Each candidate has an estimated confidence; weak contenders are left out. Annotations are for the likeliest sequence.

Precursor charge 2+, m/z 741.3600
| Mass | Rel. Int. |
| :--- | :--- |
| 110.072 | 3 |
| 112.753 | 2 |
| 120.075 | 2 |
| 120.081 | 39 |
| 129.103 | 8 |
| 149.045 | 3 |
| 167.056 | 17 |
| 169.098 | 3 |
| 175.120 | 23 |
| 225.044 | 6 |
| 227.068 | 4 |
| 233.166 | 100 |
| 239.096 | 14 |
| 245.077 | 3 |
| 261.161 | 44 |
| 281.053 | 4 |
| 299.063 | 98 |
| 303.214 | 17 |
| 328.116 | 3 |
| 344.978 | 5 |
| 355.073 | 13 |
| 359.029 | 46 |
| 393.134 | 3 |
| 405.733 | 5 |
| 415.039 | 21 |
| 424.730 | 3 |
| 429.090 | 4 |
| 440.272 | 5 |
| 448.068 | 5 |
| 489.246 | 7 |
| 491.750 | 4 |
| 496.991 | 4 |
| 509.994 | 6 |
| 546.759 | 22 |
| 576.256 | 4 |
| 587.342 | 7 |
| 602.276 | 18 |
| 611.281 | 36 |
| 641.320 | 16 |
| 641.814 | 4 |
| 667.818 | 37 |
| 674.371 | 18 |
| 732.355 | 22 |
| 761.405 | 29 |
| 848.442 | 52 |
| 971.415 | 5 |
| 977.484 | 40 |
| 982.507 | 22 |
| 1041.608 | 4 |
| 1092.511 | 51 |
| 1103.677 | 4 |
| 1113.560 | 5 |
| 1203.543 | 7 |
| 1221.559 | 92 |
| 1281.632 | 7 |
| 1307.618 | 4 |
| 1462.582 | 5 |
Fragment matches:
  175.12 y1
  303.21 y2
  440.27 y3
  587.34 y4
  674.37 y5
  761.41 y6
  848.44 y7
  424.73 y7^2
  977.48 y8
  489.25 y8^2
  1092.51 y9
  546.76 y9^2
  1221.56 y10
  611.28 y10^2
  667.82 y11^2
  261.16 b2
  1203.54 y10-18
  602.28 y10-18^2
  233.17 a2
  732.36 p-18^2
  227.07 internal ED-18
  245.08 internal ED
  110.07 immonium H
  120.08 immonium F
Top hit: FLEDESSSFHKR (0.99)
Calculated monoisotopic mass: 1480.6947 Da | Mass error: +7.3 ppm | Matched intensity: 65% | Bonds covered: 11 of 11 | Protein match: Plasma alpha-L-fucosidase (FUCA2, Q9BTY2) | Organism: Homo sapiens | Stretches of unproven order: none

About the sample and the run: In terms of species, the sample is from Homo sapiens. The data were collected using HCD fragmentation.